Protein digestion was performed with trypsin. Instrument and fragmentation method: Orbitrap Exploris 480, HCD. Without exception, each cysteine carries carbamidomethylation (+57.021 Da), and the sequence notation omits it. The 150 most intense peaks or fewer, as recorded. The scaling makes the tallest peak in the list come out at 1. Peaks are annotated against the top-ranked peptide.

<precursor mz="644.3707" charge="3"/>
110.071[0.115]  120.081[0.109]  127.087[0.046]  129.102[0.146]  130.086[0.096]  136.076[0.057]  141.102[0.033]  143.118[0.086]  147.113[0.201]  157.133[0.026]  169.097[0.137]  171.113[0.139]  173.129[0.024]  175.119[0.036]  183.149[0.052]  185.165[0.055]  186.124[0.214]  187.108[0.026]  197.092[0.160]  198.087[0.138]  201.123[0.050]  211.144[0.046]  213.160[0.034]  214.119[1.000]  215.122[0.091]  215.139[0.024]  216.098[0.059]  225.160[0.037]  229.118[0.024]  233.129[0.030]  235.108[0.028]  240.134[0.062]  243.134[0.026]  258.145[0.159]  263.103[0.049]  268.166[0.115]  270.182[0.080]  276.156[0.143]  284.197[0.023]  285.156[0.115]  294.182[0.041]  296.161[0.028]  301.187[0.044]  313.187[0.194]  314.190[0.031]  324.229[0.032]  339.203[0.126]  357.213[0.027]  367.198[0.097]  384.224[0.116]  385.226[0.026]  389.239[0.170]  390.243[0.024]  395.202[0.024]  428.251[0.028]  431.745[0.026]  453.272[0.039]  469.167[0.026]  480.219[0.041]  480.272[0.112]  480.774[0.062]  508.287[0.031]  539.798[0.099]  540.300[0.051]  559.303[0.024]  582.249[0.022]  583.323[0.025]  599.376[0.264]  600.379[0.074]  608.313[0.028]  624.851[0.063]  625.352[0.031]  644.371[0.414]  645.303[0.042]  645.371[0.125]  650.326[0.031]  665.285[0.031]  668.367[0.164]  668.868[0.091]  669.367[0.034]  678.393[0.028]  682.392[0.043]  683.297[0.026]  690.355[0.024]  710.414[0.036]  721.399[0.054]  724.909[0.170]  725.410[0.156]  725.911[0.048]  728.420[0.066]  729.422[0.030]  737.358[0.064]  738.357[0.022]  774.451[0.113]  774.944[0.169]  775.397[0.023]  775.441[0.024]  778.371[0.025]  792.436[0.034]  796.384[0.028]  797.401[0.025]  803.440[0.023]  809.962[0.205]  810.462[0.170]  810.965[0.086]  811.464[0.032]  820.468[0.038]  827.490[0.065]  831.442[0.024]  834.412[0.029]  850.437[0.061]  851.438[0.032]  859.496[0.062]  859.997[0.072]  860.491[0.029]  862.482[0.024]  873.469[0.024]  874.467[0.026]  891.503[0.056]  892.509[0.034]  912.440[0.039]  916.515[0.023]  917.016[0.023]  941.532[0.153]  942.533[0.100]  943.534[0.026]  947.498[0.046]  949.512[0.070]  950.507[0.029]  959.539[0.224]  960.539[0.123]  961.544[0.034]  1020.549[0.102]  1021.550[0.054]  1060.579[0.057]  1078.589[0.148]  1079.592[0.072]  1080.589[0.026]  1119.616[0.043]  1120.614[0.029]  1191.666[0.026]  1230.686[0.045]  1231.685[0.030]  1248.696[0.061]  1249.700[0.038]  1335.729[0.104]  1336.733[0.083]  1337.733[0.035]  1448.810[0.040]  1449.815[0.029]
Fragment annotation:
147.113 → y1 +K
276.156 → y2 +E
389.239 → y3 +L
599.376 → y5 +PI
728.420 → y6 +E
827.490 → y7 +V
941.532 → y8 +N
1078.589 → y9 +H
539.798 → y9++
1191.666 → y10 +L
1248.696 → y11 +G
624.851 → y11++
1335.729 → y12 +S
668.367 → y12++
1448.810 → y13 +I
724.909 → y13++
774.451 → y14++ +V
809.962 → y15++ +A
859.496 → y16++ +V
916.515 → y17++ +N
214.119 → b2 +VN
313.187 → b3 +V
384.224 → b4 +A
129.102 → y1-H2O
130.086 → y1-NH3
258.145 → y2-H2O
710.414 → y6-H2O
1060.579 → y9-H2O
1230.686 → y11-H2O
197.092 → b2-NH3
296.161 → b3-NH3
367.198 → b4-NH3
186.124 → a2
644.371 → precursor+++
143.118 → internal-VA-CO
171.113 → internal-VA
173.129 → internal-IS-CO
183.149 → internal-PI-CO
185.165 → internal-VI-CO
201.123 → internal-IS
211.144 → internal-PI
213.160 → internal-VI
215.139 → internal-LE-CO
229.118 → internal-VE
243.134 → internal-LE
270.182 → internal-VAV
284.197 → internal-AVI
285.156 → internal-NVA
324.229 → internal-PIL
357.213 → internal-VISG
395.202 → internal-SGLH
453.272 → internal-EPIL
480.219 → internal-HNVE
110.071 → imm(H)
215.122 → b2 iso1
314.190 → b3 iso1
385.226 → b4 iso1
390.243 → y3 iso1
540.300 → y9++ iso1
600.379 → y5 iso1
625.352 → y11++ iso1
668.868 → y12++ iso1
669.367 → y12++ iso2
725.410 → y13++ iso1
725.911 → y13++ iso2
729.422 → y6 iso1
810.462 → y15++ iso1
810.965 → y15++ iso2
811.464 → y15++ iso3
859.997 → y16++ iso1
917.016 → y17++ iso1
942.533 → y8 iso1
943.534 → y8 iso2
1079.592 → y9 iso1
1080.589 → y9 iso2
1231.685 → y11-H2O iso1
1249.700 → y11 iso1
1336.733 → y12 iso1
1337.733 → y12 iso2
1449.815 → y13 iso1
Best candidate: VNVAVISGLHNVEPILEK
Chance of being right: 99%
Other possibilities: nothing close
Modifications: none; Elemental formula: C87H147N23O26; Precursor error: +0.8 ppm; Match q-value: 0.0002; Precursor neutral mass: 1930.090 Da